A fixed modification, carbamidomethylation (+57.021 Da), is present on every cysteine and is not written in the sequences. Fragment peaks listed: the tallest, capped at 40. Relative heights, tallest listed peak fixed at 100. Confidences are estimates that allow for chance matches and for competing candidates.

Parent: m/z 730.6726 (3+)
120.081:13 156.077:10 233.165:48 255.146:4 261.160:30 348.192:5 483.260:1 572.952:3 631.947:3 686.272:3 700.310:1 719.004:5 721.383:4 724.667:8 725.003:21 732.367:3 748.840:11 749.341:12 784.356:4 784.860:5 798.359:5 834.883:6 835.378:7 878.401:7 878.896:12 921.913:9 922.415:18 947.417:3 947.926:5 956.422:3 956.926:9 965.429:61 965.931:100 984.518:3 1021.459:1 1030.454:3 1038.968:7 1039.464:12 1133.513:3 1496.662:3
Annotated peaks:
- y1+ +H, 156.077
- y2+ +V, 255.146
- y4+ +VE, 483.260
- y7+ +GEE, 798.359
- y10+ +TSF, 1133.513
- y12++ +HE, 700.310
- y13+ +P, 1496.662
- y13++, 748.840
- y14++ +A, 784.356
- y15++ +T, 834.883
- y16++ +S, 878.401
- y17++ +S, 921.913
- y18++ +S, 965.429
- y19++ +F, 1038.968
- b2+ +LF, 261.160
- b3+ +S, 348.192
- y18-H2O++, 956.422
- a2+, 233.165
- p-H2O+++, 724.667
- p-NH3+++, 725.003
- immonium F, 120.081
- y13++ isotope, 749.341
- y14++ isotope, 784.860
- y15++ isotope, 835.378
- y16++ isotope, 878.896
- y17++ isotope, 922.415
- y18++ isotope, 965.931
- y19++ isotope, 1039.464
Peptide call: LFSSSTAPHETSFGEEVEVH
Reliability: 99%
Modified residues: none
Precursor error: +2.1 ppm
Share of listed intensity explained: 90%
Cleavages seen: 13 of 19
Protein: DNA damage-binding protein 1 (DDB1, Q16531)
Protein positions: 770-789
Species: Homo sapiens

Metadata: Source species: Homo sapiens. How were the ions fragmented? By HCD.